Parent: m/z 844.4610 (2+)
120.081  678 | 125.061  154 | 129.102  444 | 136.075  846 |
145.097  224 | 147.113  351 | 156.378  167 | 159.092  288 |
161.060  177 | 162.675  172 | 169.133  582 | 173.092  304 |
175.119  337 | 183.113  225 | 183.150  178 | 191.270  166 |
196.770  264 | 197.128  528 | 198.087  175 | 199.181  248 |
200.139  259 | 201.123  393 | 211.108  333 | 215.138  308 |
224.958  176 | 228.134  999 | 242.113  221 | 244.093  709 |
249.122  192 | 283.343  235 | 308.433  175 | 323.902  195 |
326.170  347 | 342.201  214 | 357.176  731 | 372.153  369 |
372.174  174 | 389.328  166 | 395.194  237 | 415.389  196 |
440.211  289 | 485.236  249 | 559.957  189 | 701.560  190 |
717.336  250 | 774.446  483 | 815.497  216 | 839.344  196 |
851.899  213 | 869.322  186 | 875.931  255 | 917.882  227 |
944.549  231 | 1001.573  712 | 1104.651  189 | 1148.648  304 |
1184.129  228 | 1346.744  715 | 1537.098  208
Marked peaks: imm. F (120.081), y1 (175.119), a2 (200.139), b2-NH3 (211.108), b2 (228.134), y8 (774.446), y10 (944.549), y11 (1001.573), y12 (1148.648), y14 (1346.744)
Putative peptide: NLNPTFGGLGASLTGLR [probable]
Calculated monoisotopic mass: 1686.9053 Da | Precursor error: +1.3 ppm | Protein: Ubiquitin carboxyl-terminal hydrolase 8 (usp8, A0A8C4IHS4) | Species: Dicentrarchus labrax | Order not shown by the fragments: N1-L2, P4-T5, G8-L9, G10-L16

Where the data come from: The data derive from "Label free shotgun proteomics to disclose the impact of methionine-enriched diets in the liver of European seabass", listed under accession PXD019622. This one is from Dicentrarchus labrax. Experimental condition: material: liver; time: 85 days of feeding. The digest was prepared with trypsin. The mass spectrometer used for acquisition was Q Exactive.